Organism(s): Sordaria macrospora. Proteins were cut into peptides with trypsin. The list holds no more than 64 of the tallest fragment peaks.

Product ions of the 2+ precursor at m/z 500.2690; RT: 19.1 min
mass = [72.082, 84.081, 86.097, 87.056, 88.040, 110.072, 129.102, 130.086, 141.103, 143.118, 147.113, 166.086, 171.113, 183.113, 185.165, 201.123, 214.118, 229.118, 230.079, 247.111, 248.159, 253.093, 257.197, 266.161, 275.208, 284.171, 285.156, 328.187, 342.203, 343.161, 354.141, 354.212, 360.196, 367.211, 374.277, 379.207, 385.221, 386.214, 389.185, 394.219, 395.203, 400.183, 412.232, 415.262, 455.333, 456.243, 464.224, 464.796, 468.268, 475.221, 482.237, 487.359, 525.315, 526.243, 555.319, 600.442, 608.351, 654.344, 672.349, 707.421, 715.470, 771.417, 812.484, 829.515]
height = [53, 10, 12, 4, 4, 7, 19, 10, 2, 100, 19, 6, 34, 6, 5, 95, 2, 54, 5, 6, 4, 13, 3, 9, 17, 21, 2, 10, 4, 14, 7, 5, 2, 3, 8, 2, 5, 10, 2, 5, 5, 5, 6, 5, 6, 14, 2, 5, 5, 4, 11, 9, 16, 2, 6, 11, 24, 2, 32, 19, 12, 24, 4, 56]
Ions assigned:
201.12,a2
229.12,b2
72.08,V immonium
672.35,y5
771.42,y6
608.35,y5-CH4SO
284.17,y2
707.42,y6-CH4SO
147.11,y1
129.10,y1-H2O
525.32,y4
86.10,L/I immonium
84.08,K-NH3 immonium
386.21,y6(2+)
328.19,b3
130.09,y1-NH3
266.16,y2-H2O
110.07,H immonium
247.11,internal VM[Oxidation]
412.23,y3
395.20,y3-NH3
354.21,y6-CH4SO(2+)
394.22,y3-H2O
468.27,parent-CH4SO(2+)
475.22,b4
88.04,a1
379.21,internal LQH
526.24,internal M[Oxidation]LQH
389.19,internal M[Oxidation]LQ
360.20,internal LVM[Oxidation]
ID: DLVM[Oxidation]LQHK
Match probability: 0.99
Modifications: oxidation on M4 | Chemical formula: C43H74N12O13S | Precursor error: +1.5 ppm | Cleavages seen: 6 of 7 | Protein match: Saccharopine dehydrogenase [NADP(+), L-glutamate-forming] (SMACR_02595, A0A8S9A061) | Observed mass: 998.523 Da
Further peaks fit a co-eluting peptide: AVNDLLVKK (2+, m/z 500.31): b2 171.11, y2 275.21, b3 285.16, y3 374.28, b4 400.18, y4 487.36, y5 600.44, y6 715.47, y7 829.52